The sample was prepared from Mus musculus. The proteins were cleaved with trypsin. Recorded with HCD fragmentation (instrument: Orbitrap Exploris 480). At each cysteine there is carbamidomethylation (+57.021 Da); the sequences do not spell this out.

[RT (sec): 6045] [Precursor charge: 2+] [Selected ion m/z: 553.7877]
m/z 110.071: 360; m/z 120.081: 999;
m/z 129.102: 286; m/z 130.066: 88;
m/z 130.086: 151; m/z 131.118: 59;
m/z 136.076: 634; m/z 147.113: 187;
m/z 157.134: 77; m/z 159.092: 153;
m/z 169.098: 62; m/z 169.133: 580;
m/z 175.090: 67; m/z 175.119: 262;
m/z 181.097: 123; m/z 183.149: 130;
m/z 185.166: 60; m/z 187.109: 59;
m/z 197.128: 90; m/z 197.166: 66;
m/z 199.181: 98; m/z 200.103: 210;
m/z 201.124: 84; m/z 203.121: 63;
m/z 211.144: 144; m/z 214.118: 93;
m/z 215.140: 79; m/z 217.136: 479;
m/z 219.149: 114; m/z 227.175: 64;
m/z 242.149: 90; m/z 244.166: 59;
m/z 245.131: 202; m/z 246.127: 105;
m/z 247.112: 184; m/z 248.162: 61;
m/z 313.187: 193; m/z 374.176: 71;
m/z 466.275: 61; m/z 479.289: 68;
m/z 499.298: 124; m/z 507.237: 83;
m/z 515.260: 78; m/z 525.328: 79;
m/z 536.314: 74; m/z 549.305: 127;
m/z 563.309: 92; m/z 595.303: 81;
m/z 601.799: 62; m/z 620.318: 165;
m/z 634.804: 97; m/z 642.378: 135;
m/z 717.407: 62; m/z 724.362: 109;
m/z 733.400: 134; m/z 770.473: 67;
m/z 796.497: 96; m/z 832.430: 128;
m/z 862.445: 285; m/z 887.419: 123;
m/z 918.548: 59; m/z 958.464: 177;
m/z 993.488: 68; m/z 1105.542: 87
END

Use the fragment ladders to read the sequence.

The precursor ion at m/z 553.7877 carries charge 2+, so its neutral mass is 1105.561 Da.

y ladder, starting at 19.018 for water plus a proton, read from the C-terminus:
y1 175.119: +156.101 = R
y? 507.237: +332.118 = residues left unassigned
y? 620.318: +113.081 = L/I
y? 733.400: +113.082 = L/I
y? 862.445: +129.045 = E
y? 993.488: +131.043 = M
Last y -> MH+ (whole peptide): 113.08 = L/I

b ladder as read from the N-terminus, with a proton (1.007) as the base:
b2 245.131: +244.124 = possibly F + P, or L/I + M
b3 374.176: +129.045 = E

These singly charged ions give only part of the sequence: LMELL(332.118 Da)R. Read L as L or I.

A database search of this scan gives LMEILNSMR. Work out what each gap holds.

Gap 332.118 -> NSM (332.115)
Peptide mass: 1105.562 Da (calculated).

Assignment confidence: 0.99
Fragment ions: 175.119 is y1, 217.136 is a2, 245.131 is b2, 374.176 is b3, 507.237 is y4, 620.318 is y5, 733.400 is y6, 862.445 is y7, 993.488 is y8